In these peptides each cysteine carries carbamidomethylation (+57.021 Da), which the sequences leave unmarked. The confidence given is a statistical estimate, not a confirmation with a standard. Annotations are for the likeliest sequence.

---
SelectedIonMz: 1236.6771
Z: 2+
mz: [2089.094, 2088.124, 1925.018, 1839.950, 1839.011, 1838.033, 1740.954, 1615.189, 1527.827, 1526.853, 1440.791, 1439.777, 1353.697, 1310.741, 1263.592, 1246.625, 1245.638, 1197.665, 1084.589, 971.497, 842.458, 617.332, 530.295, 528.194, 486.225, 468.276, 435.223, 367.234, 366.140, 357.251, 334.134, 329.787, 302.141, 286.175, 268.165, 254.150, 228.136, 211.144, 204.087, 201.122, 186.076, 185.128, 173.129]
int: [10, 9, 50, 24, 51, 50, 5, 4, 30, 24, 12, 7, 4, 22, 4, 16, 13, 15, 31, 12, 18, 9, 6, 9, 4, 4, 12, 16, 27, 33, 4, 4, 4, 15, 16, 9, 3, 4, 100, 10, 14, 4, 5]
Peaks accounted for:
- 173.13: int. TV-CO
- 185.13: b2
- 201.12: int. TV
- 211.14: int. PL
- 268.17: b3-H2O
- 286.18: b3
- 357.25: y3
- 367.23: b4-H2O
- 435.22: int. ATVY
- 468.28: y4-NH3
- 530.30: b5-H2O
- 617.33: b6-H2O
- 842.46: y7
- 971.50: y8
- 1084.59: y9
- 1197.67: y10
- 1310.74: y11
- 1439.78: y12
- 1526.85: y13
- 1740.95: y15
- 1838.03: y16
- 1925.02: y17
- 2088.12: y18
Proposed peptide: IATVYSPTLSELIIEDIEQPLK
Match probability: 99%
Other contenders: nothing close
Mods: none; Monoisotopic mass: 2471.3411 Da; Error: -0.6 ppm; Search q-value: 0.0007; Source protein: Alpha-2 macroglobulin-like protein (a2m2e, B8QSI4); Location: 448-469; Organism: Danio rerio

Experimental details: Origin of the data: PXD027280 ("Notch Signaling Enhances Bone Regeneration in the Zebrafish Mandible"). Origin (species): Danio rerio. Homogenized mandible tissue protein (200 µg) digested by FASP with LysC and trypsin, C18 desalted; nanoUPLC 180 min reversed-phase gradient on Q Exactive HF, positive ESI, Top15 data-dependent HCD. Recorded for this sample: material: regenerating mandible tissue. enzyme=trypsin. Spectra from Q Exactive HF. These are deconvoluted peaks, so an ion of higher charge, the precursor included, can appear at its 1+ m/z.